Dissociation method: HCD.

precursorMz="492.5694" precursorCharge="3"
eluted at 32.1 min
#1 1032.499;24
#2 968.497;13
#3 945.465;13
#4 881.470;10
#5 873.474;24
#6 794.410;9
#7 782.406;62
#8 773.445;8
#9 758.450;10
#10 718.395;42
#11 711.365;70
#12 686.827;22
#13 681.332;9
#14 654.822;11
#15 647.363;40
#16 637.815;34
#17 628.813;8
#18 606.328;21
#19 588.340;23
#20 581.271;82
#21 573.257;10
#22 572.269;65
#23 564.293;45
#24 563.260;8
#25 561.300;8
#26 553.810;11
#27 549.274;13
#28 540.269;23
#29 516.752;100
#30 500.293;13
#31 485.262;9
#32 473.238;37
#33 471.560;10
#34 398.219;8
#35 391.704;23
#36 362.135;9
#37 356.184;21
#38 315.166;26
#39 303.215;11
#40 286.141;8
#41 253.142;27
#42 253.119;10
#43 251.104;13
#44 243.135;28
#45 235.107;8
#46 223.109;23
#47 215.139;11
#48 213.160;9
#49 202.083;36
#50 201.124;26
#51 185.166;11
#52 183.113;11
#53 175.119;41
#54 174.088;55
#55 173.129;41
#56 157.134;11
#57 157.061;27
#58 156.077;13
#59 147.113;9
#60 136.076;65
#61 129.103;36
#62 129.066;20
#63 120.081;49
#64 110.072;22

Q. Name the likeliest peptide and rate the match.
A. {"NSLESYAFNMKAT": "90%"}

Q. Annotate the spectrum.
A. 564.293 (y5) | 711.365 (y6) | 356.184 (y6(2+)) | 782.406 (y7) | 391.704 (y7(2+)) | 945.465 (y8) | 473.238 (y8(2+)) | 1032.499 (y9) | 516.752 (y9(2+)) | 581.271 (y10(2+)) | 637.815 (y11(2+)) | 681.332 (y12(2+)) | 202.083 (b2) | 315.166 (b3) | 572.269 (y10-18(2+)) | 628.813 (y11-18(2+)) | 174.088 (a2) | 183.113 (int(SL-18)) | 201.124 (int(SL)) | 243.135 (int(LE)) | 120.081 (F immonium) | 136.076 (Y immonium)

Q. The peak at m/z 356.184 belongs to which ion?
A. The m/z 356.184 peak is y6(2+), meaning the last 6 residues (FNMKAT), charge 2+.

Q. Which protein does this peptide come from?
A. Heat shock cognate 71 kDa protein (HSPA8, P11142), residues 540 to 552.

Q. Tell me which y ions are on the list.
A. y5, y6, y7, y8, y9, y10, y11 and y12.